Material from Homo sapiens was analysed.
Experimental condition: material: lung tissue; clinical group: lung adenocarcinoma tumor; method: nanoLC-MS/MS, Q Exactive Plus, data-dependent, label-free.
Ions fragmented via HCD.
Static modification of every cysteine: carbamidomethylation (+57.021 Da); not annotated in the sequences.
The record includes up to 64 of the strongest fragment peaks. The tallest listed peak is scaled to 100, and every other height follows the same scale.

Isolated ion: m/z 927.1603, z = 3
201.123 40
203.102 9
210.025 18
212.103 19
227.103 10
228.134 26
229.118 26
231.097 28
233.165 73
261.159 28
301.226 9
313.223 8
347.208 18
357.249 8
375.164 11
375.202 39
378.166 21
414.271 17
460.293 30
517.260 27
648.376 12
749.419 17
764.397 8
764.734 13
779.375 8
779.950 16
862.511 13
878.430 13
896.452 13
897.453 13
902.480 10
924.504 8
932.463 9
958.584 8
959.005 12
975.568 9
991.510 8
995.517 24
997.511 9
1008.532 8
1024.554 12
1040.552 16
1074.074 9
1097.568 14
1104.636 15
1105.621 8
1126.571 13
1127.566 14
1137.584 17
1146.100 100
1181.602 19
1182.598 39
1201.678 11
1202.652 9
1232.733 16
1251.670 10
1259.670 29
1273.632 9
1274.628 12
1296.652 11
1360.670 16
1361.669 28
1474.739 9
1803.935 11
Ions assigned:
- internal-PN, 212.103
- internal-LN, 228.134
- a2, 233.165
- b2, 261.159
- a4, 347.208
- y3, 357.249
- internal-PNY, 375.164
- b4, 375.202
- y4, 414.271
- y6, 648.376
- y7, 749.419
- y8, 862.511
- y16^2, 902.480
- b17^2, 959.005
- y9, 975.568
- y18^2, 1040.552
- y19^2, 1097.568
- y10, 1104.636
- y20-NH3^2, 1137.584
- y20^2, 1146.100
- y21^2, 1202.652
- y11, 1232.733
- y23^2, 1259.670
- y16, 1803.935
Proposed sequence: FIGGLPNYLNDDQVKELLTSFGPLK via the M+1 peak
Estimated probability: 90%
Modifications: none; Calculated mass: 2777.4640 Da; Backbone bonds with an ion: 14 of 24; Neutral mass: 2778.459 Da (M+1 peak); Order not fixed by the main ion series: F1-I2, Y8-L9, N10-V14, S20-F21, P23-K25